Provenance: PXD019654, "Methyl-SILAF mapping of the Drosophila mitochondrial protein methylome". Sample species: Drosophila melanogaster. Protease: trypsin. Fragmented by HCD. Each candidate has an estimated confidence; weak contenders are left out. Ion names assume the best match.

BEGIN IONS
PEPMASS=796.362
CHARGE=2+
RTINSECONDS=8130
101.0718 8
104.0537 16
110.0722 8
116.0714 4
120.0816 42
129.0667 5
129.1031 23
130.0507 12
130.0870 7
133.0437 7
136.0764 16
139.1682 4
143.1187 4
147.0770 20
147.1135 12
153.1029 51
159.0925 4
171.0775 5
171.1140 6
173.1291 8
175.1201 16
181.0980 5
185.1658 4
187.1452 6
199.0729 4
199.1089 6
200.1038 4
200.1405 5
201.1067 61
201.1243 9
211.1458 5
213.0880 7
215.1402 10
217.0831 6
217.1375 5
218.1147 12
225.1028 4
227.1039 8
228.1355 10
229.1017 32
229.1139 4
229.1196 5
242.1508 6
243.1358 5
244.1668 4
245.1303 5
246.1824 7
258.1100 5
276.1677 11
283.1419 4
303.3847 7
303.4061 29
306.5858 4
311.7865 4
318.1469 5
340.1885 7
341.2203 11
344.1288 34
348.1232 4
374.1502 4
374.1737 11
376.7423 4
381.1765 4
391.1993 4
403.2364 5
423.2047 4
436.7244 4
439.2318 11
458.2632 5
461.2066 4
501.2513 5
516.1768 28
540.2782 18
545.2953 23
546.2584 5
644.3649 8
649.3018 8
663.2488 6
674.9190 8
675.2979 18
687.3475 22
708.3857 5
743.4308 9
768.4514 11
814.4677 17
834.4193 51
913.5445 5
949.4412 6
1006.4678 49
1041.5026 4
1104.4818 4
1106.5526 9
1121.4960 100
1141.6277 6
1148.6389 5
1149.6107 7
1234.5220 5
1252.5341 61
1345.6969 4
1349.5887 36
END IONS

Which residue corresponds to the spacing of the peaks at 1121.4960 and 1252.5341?
The gap is 131.0381, which matches methionine (M), residue mass 131.0405.

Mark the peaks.
y_1+ (175.1201), y_2+ (276.1677), y_3+ (439.2318), y_4+ (540.2782), y_5+ (687.3475), y_6+ (834.4193), y_7+ (949.4412), y_8+ (1006.4678), y_9+ (1121.4960), y_10+ (1252.5341), y_11+ (1349.5887), y_11++ (675.2979), b_1+ (130.0507), b_2+ (243.1358), b_3+ (340.1885), y_10-H2O+ (1234.5220), a_2+ (215.1402), internal PM-CO (201.1067), internal IP (211.1458), internal PM (229.1017), internal PMD (344.1288), internal PMDGD (516.1768), internal PMDGDF (663.2488), M immonium (104.0537), F immonium (120.0816), Y immonium (136.0764)

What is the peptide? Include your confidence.
[Formyl]-TIPMDGDFFTYTR - probable

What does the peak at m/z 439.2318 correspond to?
The ion observed at m/z 439.2318 is y_3+. It represents the last 3 residues (YTR), charge 1+.